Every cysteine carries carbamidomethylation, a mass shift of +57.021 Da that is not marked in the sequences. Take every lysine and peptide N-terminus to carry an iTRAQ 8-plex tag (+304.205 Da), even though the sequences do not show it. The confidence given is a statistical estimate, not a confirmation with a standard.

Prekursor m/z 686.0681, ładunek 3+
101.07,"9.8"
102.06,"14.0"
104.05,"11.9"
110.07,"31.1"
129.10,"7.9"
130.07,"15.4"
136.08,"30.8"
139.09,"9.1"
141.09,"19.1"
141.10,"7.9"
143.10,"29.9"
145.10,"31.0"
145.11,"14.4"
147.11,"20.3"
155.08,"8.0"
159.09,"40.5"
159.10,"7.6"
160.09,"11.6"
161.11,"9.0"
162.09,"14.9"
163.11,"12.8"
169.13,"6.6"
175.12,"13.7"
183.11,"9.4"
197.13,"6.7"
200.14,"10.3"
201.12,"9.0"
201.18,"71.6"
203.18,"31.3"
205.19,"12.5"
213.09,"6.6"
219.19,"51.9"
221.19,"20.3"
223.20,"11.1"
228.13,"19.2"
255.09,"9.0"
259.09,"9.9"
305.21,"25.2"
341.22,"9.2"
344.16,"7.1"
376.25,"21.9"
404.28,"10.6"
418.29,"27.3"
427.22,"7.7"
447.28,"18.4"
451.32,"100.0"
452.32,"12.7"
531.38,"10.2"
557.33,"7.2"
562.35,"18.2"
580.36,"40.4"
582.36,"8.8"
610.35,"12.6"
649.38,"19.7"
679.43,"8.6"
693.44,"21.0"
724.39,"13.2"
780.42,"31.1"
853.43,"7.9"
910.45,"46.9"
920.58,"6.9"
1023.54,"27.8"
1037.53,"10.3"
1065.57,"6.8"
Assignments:
| m/z | ion |
|---|---|
| 451.32 | y1 +K |
| 580.36 | y2 +E |
| 693.44 | y3 +L |
| 920.58 | y5 +NL |
| 376.25 | b1 +A |
| 447.28 | b2 +A |
| 610.35 | b3 +Y |
| 724.39 | b4 +N |
| 853.43 | b5 +E |
| 910.45 | b6 +G |
| 1023.54 | b7 +I |
| 562.35 | y2-H2O |
| 582.36 | a3 |
| 341.22 | internal IIN |
| 102.06 | Imm-E |
| 136.08 | Imm-Y |
| 305.21 | whole tag |
Plausible peptides:
  AAYNEGIINLLEK | 0.99
Chemical formula: C79[13C]14H154N22[15N]2O27 | Calculated monoisotopic mass: 2055.1826 Da | Matched intensity: 35% | Cleavages seen: 11 of 12 | Source protein: Phosphatidylinositol-binding clathrin assembly protein (PICALM, Q13492) | Residues: 209-221 | Organism: Homo sapiens | Stretches of unproven order: N9-L10

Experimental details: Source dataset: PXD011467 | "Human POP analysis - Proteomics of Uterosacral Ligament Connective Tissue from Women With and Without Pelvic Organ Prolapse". Species of origin: Homo sapiens. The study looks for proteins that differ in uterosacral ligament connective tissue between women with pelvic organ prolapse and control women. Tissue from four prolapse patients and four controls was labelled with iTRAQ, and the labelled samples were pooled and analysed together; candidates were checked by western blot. Sample conditions: material: uterosacral ligament connective tissue. Digested with trypsin. Data were collected on Q Exactive.